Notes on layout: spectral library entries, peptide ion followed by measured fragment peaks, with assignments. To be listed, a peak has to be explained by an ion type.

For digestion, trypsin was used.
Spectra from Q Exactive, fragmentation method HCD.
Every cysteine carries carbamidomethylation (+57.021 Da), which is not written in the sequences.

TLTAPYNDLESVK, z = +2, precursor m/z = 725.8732
1) 129.102;23 = y1-H2O
2) 136.075;28 = Imm-Y
3) 147.112;11 = y1
4) 155.081;7 = int. TA-H2O
5) 173.092;7 = int. TA
6) 187.143;100 = a2
7) 197.128;8 = b2-H2O
8) 215.138;52 = b2
9) 298.175;25 = b3-H2O
10) 316.186;17 = b3
11) 369.212;20 = b4-H2O
12) 532.765;51 = y9++
13) 804.405;7 = y7
14) 967.463;7 = y8
15) 1064.521;75 = y9
16) 1135.558;14 = y10
17) 1236.604;21 = y11
Confidence: almost certain, 99%

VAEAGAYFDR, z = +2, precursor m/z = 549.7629
1) 84.045;12 = Imm-E-H2O
2) 101.071;12 = int. AG-CO
3) 102.055;19 = Imm-E
4) 120.080;6 = Imm-F
5) 129.065;7 = int. AG
6) 136.075;15 = Imm-Y
7) 143.117;85 = a2
8) 171.112;100 = b2
9) 173.091;14 = int. AE-CO
10) 175.118;35 = y1
11) 183.076;6 = int. AE-H2O
12) 201.086;30 = int. AE
13) 272.123;12 = int. AEA
14) 290.145;6 = y2
15) 300.154;30 = b3
16) 371.189;6 = b4
17) 437.213;26 = y3
18) 600.274;39 = y4
19) 671.315;16 = y5
20) 728.332;83 = y6
21) 799.370;70 = y7
22) 928.409;64 = y8
23) 999.445;29 = y9
Confidence: almost certain, 99%

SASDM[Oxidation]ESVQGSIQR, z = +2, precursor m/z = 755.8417
1) 131.081;18 = a2
2) 159.076;24 = b2
3) 175.118;29 = y1
4) 246.107;6 = b3
5) 263.068;5 = int. DM[Oxidation]
6) 277.084;15 = int. M[Oxidation]E
7) 303.176;28 = y2
8) 332.089;6 = int. SDM[Oxidation]-H2O
9) 343.122;6 = b4-H2O
10) 350.100;11 = int. SDM[Oxidation]
11) 361.136;10 = b4
12) 364.115;5 = int. M[Oxidation]ES
13) 392.109;8 = int. DM[Oxidation]E
14) 416.259;21 = y3
15) 444.169;5 = b5-CH4SO
16) 479.143;13 = int. SDM[Oxidation]E
17) 490.158;9 = b5-H2O
18) 503.291;20 = y4
19) 508.169;9 = b5
20) 560.312;100 = y5
21) 573.210;7 = b6-CH4SO
22) 575.774;9 = y10++
23) 619.196;9 = b6-H2O
24) 633.283;5 = y11++
25) 637.206;10 = b6
26) 644.804;8 = y12-CH4SO++
27) 660.244;3 = b7-CH4SO
28) 667.797;7 = y12-H2O++
29) 671.346;11 = y6-NH3
30) 676.808;10 = y12++
31) 688.369;96 = y6
32) 706.233;6 = b7-H2O
33) 723.841;26 = precursor-CH4SO++
34) 724.235;5 = b7
35) 746.833;15 = precursor-H2O++
36) 787.436;43 = y7
37) 805.299;8 = b8-H2O
38) 823.307;5 = b8
39) 857.445;5 = y8-NH3
40) 874.469;78 = y8
41) 985.499;4 = y9-H2O
42) 986.483;5 = y9-NH3
43) 1003.511;47 = y9
44) 1150.543;14 = y10
45) 1265.568;9 = y11
46) 1352.613;8 = y12
Confidence: almost certain, 99%

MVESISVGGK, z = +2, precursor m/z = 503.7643
1) 72.081;39 = Imm-V
2) 84.045;8 = Imm-E-H2O
3) 84.081;10 = Imm-K-NH3
4) 86.097;80 = Imm-L/I
5) 102.055;7 = Imm-E
6) 104.053;43 = Imm-M
7) 129.102;14 = y1-H2O
8) 147.113;6 = y1
9) 201.122;8 = int. SI
10) 203.120;100 = a2
11) 204.136;5 = y2
12) 229.118;5 = int. VE
13) 231.115;31 = b2
14) 261.155;14 = y3
15) 447.255;13 = y5
16) 495.245;6 = precursor-NH3++
17) 560.336;6 = y6
18) 647.371;22 = y7
19) 758.399;10 = y8-H2O
20) 776.411;62 = y8
21) 875.478;19 = y9
Confidence: almost certain, 99%

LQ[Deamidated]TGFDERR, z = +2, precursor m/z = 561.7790
1) 86.095;34 = Imm-L/I
2) 175.116;19 = y1
3) 215.138;44 = a2
4) 243.133;57 = b2
5) 326.170;15 = b3-H2O
6) 344.181;21 = b3
7) 390.193;19 = y6++
8) 431.709;10 = y7-H2O++
9) 440.716;100 = y7++
10) 496.231;23 = y8-H2O++
11) 505.236;29 = y8++
12) 552.777;28 = precursor-H2O++
13) 779.376;21 = y6
14) 880.423;53 = y7
Confidence: highly likely, 95%